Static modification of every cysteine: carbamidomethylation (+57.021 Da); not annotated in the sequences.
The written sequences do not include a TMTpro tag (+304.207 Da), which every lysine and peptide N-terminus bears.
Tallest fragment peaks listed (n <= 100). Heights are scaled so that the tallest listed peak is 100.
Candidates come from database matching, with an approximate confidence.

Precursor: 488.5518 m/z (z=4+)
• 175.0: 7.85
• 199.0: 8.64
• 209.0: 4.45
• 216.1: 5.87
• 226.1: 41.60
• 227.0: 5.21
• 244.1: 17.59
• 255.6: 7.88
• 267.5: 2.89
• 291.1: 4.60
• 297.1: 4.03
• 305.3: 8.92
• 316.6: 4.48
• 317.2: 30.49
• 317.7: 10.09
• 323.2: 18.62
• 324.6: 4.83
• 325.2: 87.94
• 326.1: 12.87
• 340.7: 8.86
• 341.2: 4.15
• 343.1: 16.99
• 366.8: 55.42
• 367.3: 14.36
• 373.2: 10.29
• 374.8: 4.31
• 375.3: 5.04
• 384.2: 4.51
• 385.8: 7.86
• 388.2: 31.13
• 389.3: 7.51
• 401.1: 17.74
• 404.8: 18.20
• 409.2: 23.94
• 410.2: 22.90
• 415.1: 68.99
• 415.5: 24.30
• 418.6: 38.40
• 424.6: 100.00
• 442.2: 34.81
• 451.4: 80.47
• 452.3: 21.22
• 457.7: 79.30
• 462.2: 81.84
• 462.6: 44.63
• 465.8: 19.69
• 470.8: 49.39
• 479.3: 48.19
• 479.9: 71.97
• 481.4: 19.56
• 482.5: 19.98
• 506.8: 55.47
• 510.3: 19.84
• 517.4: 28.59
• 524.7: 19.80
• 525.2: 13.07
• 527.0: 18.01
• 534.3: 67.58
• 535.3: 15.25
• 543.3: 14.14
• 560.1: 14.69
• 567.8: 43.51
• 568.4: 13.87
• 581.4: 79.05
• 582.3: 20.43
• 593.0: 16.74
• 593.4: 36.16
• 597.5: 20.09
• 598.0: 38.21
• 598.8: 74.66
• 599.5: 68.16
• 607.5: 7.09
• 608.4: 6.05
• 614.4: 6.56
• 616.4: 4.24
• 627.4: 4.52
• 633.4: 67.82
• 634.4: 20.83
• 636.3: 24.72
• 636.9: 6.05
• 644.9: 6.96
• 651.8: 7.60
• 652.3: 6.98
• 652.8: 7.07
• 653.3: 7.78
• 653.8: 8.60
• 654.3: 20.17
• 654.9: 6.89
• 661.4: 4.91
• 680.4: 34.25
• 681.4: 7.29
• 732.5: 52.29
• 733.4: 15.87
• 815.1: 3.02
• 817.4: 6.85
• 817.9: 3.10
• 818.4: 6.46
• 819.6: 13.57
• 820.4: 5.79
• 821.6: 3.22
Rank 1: KAPQTHVAHVVR
ID confidence: 0.99
Could also be: none close
Matched intensity: 17%
Bond coverage: 8 of 11
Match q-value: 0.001
Measured neutral mass: 1950.178 Da
Ions assigned: 457.7 = b7+++, 581.4 = y5+, 567.8 = b5++, 680.4 = y6+, 517.4 = b4++, 636.3 = b6++, 409.2 = y7++, 582.3 = y5+ 13C, 510.3 = y4+, 404.8 = b2++, 373.2 = y3+, 340.7 = y6++, 175.0 = y1+, 681.4 = y6+ 13C, 817.4 = y7+

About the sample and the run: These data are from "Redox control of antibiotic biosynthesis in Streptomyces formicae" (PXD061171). The specimen is from Streptomyces formicae. The sample: material: whole-cell biomass; medium: SFM agar; time: 5 days growth. Proteolysis: trypsin. The instrument in this experiment was Orbitrap Eclipse; ions were fragmented by CID. Fragment m/z values are accurate only to about 0.5.